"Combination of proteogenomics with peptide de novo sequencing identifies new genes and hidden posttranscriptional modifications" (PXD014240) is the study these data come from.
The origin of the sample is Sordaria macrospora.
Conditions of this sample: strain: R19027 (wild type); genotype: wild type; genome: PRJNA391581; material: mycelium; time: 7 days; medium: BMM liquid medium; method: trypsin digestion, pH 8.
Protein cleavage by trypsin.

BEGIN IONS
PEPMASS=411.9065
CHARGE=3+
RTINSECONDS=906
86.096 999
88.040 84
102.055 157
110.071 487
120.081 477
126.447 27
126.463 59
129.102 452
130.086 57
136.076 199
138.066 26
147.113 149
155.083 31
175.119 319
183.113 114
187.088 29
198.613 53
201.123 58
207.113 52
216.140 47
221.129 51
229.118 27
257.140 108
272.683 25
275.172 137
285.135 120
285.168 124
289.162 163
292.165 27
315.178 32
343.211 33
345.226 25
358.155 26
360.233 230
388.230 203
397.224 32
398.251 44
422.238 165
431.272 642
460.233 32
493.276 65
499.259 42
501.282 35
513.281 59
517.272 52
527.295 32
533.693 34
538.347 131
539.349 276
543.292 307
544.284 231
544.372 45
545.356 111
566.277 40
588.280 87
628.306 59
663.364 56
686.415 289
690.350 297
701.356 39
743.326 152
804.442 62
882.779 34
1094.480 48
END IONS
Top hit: TRVGEFLAGKR
Chance of being right: 0.95
Elemental formula: C54H92N18O15
Calculated mass: 1232.6990 Da
Error: -1.0 ppm
Backbone bonds with an ion: 5 of 10
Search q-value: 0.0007
Protein: NmrA-like domain-containing protein (SMACR_07474, A0A8S8ZJ84)
Protein positions: 120-130
Species: Sordaria macrospora
Assignments: 86.096 (immonium L/I), 102.055 (immonium E), 120.081 (immonium F), 175.119 (y1), 216.140 (y4²⁺), 272.683 (y5²⁺), 343.211 (y3-NH3), 360.233 (y3), 397.224 (b4-NH3), 431.272 (y4), 543.292 (b5), 690.350 (b6)